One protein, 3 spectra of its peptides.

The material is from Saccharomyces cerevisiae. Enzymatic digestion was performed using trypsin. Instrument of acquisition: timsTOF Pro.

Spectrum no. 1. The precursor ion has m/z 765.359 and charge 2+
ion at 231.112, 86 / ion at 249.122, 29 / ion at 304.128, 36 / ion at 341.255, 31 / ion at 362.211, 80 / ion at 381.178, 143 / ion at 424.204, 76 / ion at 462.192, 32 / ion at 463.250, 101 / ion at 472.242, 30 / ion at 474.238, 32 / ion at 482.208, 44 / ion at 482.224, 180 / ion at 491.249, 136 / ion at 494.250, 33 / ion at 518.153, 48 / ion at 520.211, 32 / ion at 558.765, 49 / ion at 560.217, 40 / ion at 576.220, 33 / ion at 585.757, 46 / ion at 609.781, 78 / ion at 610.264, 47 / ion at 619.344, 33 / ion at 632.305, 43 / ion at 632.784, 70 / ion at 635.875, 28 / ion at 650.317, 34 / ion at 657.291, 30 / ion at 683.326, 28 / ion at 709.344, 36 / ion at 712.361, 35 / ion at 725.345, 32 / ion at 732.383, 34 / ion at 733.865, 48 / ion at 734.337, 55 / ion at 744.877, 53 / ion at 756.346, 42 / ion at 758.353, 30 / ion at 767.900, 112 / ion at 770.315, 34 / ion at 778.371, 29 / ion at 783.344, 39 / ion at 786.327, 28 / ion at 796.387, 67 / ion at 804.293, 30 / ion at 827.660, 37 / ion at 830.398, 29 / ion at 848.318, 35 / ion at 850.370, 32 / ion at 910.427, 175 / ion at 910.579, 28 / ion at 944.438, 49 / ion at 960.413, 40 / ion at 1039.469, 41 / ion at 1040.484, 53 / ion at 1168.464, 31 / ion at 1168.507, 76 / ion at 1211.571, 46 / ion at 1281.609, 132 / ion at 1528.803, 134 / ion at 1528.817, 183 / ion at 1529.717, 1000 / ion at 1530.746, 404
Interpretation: FTIEENSNLTM[Oxidation]SK 99%
Peak identities:
ion at 231.112, 86 b(2)-H2O+ / ion at 249.122, 29 b(2)+ / ion at 304.128, 36 none / ion at 341.255, 31 none / ion at 362.211, 80 b(3)+ / ion at 381.178, 143 y(3)+ / ion at 424.204, 76 none / ion at 462.192, 32 none / ion at 463.250, 101 a(4)+ / ion at 472.242, 30 none / ion at 474.238, 32 none / ion at 482.208, 44 none / ion at 482.224, 180 y(4)+ / ion at 491.249, 136 b(4)+ / ion at 494.250, 33 none / ion at 518.153, 48 none / ion at 520.211, 32 none / ion at 558.765, 49 none / ion at 560.217, 40 none / ion at 576.220, 33 none / ion at 585.757, 46 none / ion at 609.781, 78 none / ion at 610.264, 47 none / ion at 619.344, 33 none / ion at 632.305, 43 y(11)-H2O++ / ion at 632.784, 70 y(11)-NH3++ / ion at 635.875, 28 none / ion at 650.317, 34 none / ion at 657.291, 30 none / ion at 683.326, 28 y(12)-NH3++ / ion at 709.344, 36 y(6)+ / ion at 712.361, 35 none / ion at 725.345, 32 none / ion at 732.383, 34 y(7)-CH4SO+ / ion at 733.865, 48 none / ion at 734.337, 55 b(6)+ / ion at 744.877, 53 none / ion at 756.346, 42 precursor-H2O++ / ion at 758.353, 30 none / ion at 767.900, 112 none / ion at 770.315, 34 none / ion at 778.371, 29 y(7)-H2O+ / ion at 783.344, 39 none / ion at 786.327, 28 none / ion at 796.387, 67 y(7)+ / ion at 804.293, 30 none / ion at 827.660, 37 none / ion at 830.398, 29 none / ion at 848.318, 35 none / ion at 850.370, 32 none / ion at 910.427, 175 y(8)+ / ion at 910.579, 28 none / ion at 944.438, 49 none / ion at 960.413, 40 none / ion at 1039.469, 41 y(9)+ / ion at 1040.484, 53 none / ion at 1168.464, 31 none / ion at 1168.507, 76 y(10)+ / ion at 1211.571, 46 none / ion at 1281.609, 132 y(11)+ / ion at 1528.803, 134 none / ion at 1528.817, 183 none / ion at 1529.717, 1000 precursor+ / ion at 1530.746, 404 none

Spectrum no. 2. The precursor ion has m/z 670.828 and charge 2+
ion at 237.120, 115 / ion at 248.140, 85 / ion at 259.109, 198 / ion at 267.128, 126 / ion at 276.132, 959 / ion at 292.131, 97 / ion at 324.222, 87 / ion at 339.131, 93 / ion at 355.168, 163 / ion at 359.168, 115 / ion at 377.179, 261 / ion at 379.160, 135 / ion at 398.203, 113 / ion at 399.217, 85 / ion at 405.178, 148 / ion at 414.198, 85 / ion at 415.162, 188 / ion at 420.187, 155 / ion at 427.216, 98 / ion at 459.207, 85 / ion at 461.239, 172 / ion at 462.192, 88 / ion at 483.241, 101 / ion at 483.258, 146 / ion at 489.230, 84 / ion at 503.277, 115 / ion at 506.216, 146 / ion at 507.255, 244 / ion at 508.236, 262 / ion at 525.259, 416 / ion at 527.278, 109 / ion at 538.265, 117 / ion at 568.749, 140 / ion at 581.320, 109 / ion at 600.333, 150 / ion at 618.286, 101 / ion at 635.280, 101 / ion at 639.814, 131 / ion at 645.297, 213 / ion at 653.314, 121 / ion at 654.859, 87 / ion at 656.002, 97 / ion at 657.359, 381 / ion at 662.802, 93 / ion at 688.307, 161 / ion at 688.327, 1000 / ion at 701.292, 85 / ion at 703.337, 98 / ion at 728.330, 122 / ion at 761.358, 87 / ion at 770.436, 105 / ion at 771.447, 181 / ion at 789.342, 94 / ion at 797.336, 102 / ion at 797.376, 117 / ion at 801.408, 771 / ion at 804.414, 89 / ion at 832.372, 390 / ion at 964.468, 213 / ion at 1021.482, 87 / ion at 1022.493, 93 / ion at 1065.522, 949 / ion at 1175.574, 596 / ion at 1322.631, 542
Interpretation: FQTYIYQYSK 99%
Peak identities:
ion at 237.120, 115 none / ion at 248.140, 85 a(2)+ / ion at 259.109, 198 b(2)-NH3+ / ion at 267.128, 126 none / ion at 276.132, 959 b(2)+ / ion at 292.131, 97 none / ion at 324.222, 87 none / ion at 339.131, 93 none / ion at 355.168, 163 none / ion at 359.168, 115 b(3)-H2O+ / ion at 377.179, 261 b(3)+ / ion at 379.160, 135 internal QYS / ion at 398.203, 113 none / ion at 399.217, 85 none / ion at 405.178, 148 none / ion at 414.198, 85 none / ion at 415.162, 188 none / ion at 420.187, 155 none / ion at 427.216, 98 none / ion at 459.207, 85 none / ion at 461.239, 172 none / ion at 462.192, 88 none / ion at 483.241, 101 none / ion at 483.258, 146 none / ion at 489.230, 84 none / ion at 503.277, 115 none / ion at 506.216, 146 none / ion at 507.255, 244 y(4)-H2O+ / ion at 508.236, 262 y(4)-NH3+ / ion at 525.259, 416 y(4)+ / ion at 527.278, 109 none / ion at 538.265, 117 none / ion at 568.749, 140 none / ion at 581.320, 109 none / ion at 600.333, 150 none / ion at 618.286, 101 none / ion at 635.280, 101 none / ion at 639.814, 131 none / ion at 645.297, 213 none / ion at 653.314, 121 none / ion at 654.859, 87 none / ion at 656.002, 97 none / ion at 657.359, 381 none / ion at 662.802, 93 none / ion at 688.307, 161 none / ion at 688.327, 1000 y(5)+ / ion at 701.292, 85 none / ion at 703.337, 98 none / ion at 728.330, 122 none / ion at 761.358, 87 none / ion at 770.436, 105 none / ion at 771.447, 181 none / ion at 789.342, 94 none / ion at 797.336, 102 none / ion at 797.376, 117 none / ion at 801.408, 771 y(6)+ / ion at 804.414, 89 none / ion at 832.372, 390 none / ion at 964.468, 213 y(7)+ / ion at 1021.482, 87 none / ion at 1022.493, 93 none / ion at 1065.522, 949 y(8)+ / ion at 1175.574, 596 y(9)-H2O+ / ion at 1322.631, 542 none

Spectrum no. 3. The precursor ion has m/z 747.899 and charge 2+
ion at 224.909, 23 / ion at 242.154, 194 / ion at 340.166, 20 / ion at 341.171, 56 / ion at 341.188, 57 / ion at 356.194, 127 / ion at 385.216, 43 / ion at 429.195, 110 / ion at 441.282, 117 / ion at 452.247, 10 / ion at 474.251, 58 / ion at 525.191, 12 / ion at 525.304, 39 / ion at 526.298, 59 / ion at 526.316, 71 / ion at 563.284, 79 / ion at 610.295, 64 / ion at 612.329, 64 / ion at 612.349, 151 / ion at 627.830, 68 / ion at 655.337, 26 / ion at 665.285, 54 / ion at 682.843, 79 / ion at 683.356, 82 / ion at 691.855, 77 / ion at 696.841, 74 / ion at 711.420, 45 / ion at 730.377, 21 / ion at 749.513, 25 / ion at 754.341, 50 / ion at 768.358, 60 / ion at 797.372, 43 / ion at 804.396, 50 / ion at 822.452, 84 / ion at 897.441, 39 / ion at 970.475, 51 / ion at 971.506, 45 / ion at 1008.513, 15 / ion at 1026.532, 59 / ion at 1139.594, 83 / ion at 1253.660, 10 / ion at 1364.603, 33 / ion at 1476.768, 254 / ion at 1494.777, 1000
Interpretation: IQNLGEEVSAIGHK 99%
Peak identities:
ion at 224.909, 23 none / ion at 242.154, 194 b(2)+ / ion at 340.166, 20 none / ion at 341.171, 56 none / ion at 341.188, 57 y(3)+ / ion at 356.194, 127 b(3)+ / ion at 385.216, 43 none / ion at 429.195, 110 none / ion at 441.282, 117 none / ion at 452.247, 10 b(4)-NH3+ / ion at 474.251, 58 none / ion at 525.191, 12 none / ion at 525.304, 39 none / ion at 526.298, 59 b(5)+ / ion at 526.316, 71 none / ion at 563.284, 79 none / ion at 610.295, 64 none / ion at 612.329, 64 none / ion at 612.349, 151 y(6)+ / ion at 627.830, 68 none / ion at 655.337, 26 b(6)+ / ion at 665.285, 54 none / ion at 682.843, 79 y(13)-NH3++ / ion at 683.356, 82 none / ion at 691.855, 77 none / ion at 696.841, 74 none / ion at 711.420, 45 y(7)+ / ion at 730.377, 21 none / ion at 749.513, 25 none / ion at 754.341, 50 none / ion at 768.358, 60 none / ion at 797.372, 43 none / ion at 804.396, 50 none / ion at 822.452, 84 y(8)-H2O+ / ion at 897.441, 39 none / ion at 970.475, 51 b(9)+ / ion at 971.506, 45 none / ion at 1008.513, 15 y(10)-H2O+ / ion at 1026.532, 59 y(10)+ / ion at 1139.594, 83 y(11)+ / ion at 1253.660, 10 y(12)+ / ion at 1364.603, 33 none / ion at 1476.768, 254 none / ion at 1494.777, 1000 none

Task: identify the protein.
Maintenance of telomere capping protein 5 (MTC5, Q03897).

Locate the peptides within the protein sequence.
IQNLGEEVSAIGHK (427-440), FTIEENSNLTMSK (494-506), FQTYIYQYSK (1026-1035).

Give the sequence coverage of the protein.
37 of its 1148 residues (3%).